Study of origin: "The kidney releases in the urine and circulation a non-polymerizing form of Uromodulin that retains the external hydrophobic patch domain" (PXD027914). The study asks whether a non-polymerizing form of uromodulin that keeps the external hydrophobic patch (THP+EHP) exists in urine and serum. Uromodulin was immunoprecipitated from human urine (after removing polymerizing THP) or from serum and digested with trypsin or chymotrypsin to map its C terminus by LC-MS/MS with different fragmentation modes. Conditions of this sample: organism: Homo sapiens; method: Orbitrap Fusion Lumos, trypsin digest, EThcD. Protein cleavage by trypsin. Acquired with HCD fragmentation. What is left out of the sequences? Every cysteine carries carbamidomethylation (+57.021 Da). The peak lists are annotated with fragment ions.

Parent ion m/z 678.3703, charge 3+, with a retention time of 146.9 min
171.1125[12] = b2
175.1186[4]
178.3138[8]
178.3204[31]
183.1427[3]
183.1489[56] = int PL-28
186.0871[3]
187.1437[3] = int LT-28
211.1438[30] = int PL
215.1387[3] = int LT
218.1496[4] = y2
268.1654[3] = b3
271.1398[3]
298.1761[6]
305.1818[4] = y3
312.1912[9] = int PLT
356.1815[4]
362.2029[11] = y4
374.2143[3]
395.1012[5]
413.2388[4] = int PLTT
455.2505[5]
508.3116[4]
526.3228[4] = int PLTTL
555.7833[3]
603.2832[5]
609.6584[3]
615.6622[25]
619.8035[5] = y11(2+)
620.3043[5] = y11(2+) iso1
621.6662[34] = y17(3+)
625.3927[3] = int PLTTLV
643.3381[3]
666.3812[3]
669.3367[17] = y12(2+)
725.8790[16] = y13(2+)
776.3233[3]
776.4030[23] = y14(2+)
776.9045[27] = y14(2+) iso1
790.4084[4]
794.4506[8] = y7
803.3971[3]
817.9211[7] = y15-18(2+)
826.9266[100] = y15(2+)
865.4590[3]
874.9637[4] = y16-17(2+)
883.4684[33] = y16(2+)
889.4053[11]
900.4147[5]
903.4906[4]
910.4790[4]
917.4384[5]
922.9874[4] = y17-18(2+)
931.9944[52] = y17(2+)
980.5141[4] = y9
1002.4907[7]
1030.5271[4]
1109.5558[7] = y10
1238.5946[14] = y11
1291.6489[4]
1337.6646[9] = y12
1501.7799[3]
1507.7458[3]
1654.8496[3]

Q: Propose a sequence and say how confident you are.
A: AVPLTTLVEEADRYLGSAK
Confidence: high, 99%